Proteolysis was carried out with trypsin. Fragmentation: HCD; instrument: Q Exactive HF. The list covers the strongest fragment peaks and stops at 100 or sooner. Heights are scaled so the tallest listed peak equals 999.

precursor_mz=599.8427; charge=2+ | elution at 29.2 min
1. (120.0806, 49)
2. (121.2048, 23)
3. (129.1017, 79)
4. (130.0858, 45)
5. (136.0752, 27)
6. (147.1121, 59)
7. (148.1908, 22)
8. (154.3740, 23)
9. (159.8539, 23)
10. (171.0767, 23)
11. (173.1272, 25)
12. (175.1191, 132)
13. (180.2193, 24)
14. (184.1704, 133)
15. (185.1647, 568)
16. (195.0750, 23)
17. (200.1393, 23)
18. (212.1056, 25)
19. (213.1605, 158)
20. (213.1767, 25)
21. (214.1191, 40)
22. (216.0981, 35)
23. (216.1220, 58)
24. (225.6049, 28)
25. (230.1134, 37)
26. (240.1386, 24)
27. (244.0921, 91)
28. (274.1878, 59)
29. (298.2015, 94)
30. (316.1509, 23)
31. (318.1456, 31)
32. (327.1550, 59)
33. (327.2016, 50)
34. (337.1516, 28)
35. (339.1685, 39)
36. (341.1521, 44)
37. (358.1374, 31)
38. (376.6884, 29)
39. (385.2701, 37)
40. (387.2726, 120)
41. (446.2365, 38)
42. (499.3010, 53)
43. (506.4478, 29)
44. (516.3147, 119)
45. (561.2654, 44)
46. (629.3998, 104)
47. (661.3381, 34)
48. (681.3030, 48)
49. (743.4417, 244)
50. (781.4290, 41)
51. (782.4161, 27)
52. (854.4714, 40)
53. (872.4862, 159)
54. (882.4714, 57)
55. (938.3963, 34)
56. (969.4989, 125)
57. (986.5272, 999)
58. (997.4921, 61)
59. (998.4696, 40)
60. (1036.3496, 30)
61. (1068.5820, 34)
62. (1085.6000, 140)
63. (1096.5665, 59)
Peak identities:
| m/z | ion |
|---|---|
| 175.12 | y1 |
| 185.16 | a2 |
| 213.16 | b2 |
| 214.12 | int VN |
| 216.10 | int NE-CO |
| 244.09 | int NE |
| 274.19 | y2 |
| 327.20 | b3 |
| 358.14 | int NEN |
| 387.27 | y3 |
| 516.31 | y4 |
| 629.40 | y5 |
| 743.44 | y6 |
| 854.47 | y7-H2O |
| 872.49 | y7 |
| 969.50 | y8-NH3 |
| 986.53 | y8 |
| 1085.60 | y9 |
Peptide call: IVNENLEIVR, probability 99%
Elemental formula: C52H91N15O17
Calculated monoisotopic mass: 1197.6717 Da
Precursor mass error: -0.7 ppm
Explained intensity: 64%
Bond coverage: 9 of 9
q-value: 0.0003
Measured neutral mass: 1197.671 Da
Order not shown by the fragments: none